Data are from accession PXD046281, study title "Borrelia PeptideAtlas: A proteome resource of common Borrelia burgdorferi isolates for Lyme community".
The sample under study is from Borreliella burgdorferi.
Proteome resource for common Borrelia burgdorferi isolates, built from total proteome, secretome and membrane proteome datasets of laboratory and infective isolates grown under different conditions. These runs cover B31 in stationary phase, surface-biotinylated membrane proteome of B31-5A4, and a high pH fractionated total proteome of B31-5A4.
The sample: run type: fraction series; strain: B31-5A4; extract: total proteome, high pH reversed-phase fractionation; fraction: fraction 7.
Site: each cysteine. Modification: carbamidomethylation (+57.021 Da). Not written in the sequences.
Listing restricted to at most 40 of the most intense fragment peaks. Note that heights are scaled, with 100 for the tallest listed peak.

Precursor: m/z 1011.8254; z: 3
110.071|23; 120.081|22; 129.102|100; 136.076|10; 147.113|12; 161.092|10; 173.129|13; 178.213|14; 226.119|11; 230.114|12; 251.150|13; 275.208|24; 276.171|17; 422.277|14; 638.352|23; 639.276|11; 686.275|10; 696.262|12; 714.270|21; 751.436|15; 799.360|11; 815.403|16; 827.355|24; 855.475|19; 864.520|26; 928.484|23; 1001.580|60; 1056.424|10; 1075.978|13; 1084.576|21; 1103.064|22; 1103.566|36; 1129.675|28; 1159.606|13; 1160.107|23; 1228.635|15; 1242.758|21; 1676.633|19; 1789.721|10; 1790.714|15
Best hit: STN(+0.98)GDTHLGGDNFDDEIIKHLISEFKK at M+2
Probability correct: 70%
Next best: STN(+0.98)GDTHLGGDN(+0.98)FDDEIIKHLISEFKK at M+1 - 30%
Deamidation and a 13C precursor both add about 1 Da.
Observed mass: 3032.454 Da (M+2 peak)
What each peak is (top candidate): 110.071 immonium H; 120.081 immonium F; 129.102 y_1-18; 147.113 y_1; 161.092 a_2; 251.150 internal HL; 275.208 y_2; 276.171 internal FK; 422.277 y_3; 638.352 y_5; 686.275 a_7; 696.262 b_7-18; 714.270 b_7; 751.436 y_6; 799.360 a_8; 827.355 b_8; 864.520 y_7; 1001.580 y_8; 1056.424 b_11; 1075.978 b_20-17^2+; 1103.064 y_19^2+; 1103.566 y_19^2+ iso1; 1129.675 y_9; 1159.606 y_20^2+; 1160.107 y_20^2+ iso1; 1242.758 y_10; 1676.633 b_16; 1789.721 b_17; 1790.714 b_17 iso1